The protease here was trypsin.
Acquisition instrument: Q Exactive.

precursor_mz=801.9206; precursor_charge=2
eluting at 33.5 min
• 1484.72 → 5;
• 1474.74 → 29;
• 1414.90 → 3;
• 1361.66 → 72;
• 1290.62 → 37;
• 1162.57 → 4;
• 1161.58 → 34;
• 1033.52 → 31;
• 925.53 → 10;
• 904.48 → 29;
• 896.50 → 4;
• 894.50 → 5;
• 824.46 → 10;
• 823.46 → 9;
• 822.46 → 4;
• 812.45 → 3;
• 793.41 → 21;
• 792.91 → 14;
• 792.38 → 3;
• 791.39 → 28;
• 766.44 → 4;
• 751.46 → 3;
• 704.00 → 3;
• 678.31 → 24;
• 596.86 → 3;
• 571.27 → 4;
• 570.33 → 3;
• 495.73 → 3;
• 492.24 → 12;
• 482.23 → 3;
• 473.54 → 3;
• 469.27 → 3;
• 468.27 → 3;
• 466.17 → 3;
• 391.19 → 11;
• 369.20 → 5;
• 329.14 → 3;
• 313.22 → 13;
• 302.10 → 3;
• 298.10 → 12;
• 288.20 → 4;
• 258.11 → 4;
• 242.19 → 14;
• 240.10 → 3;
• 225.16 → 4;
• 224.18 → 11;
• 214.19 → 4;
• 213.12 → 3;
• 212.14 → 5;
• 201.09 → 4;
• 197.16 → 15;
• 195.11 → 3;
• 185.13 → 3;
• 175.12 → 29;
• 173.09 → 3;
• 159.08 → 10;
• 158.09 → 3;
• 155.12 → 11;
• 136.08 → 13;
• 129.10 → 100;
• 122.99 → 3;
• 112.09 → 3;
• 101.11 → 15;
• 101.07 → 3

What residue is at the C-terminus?
R, arginine.

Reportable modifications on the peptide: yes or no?
Yes, list carbamidomethylation on E9.

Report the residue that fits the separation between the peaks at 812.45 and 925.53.
Gap: 113.08 | Match: leucine or isoleucine (L/I) | Residue mass: 113.08

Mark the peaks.
  101.07 immonium Q
  101.11 a1
  112.09 immonium R-NH3
  158.09 y1-NH3
  173.09 AE-CO internal
  175.12 y1
  185.13 LA internal
  201.09 AE internal
  214.19 a2
  224.18 b2-H2O
  225.16 b2-NH3
  240.10 EQ-H2O internal
  242.19 b2
  258.11 EQ internal
  313.22 b3
  329.14 AEQ internal
  391.19 y3
  492.24 y4
  570.33 b5
  678.31 y5
  791.39 y6
  792.91 p-H2O++
  793.41 p-NH3++
  812.45 b7
  904.48 y7
  925.53 b8
  1033.52 y8
  1161.58 y9
  1290.62 y10
  1361.66 y11
  1474.74 y12

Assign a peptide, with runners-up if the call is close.
KLAEQELIE[Carbamidomethyl]TSER
Reliability: fairly confident

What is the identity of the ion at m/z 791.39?
The peak at m/z 791.39 is y6: the last 6 residues (IETSER), charge 1+.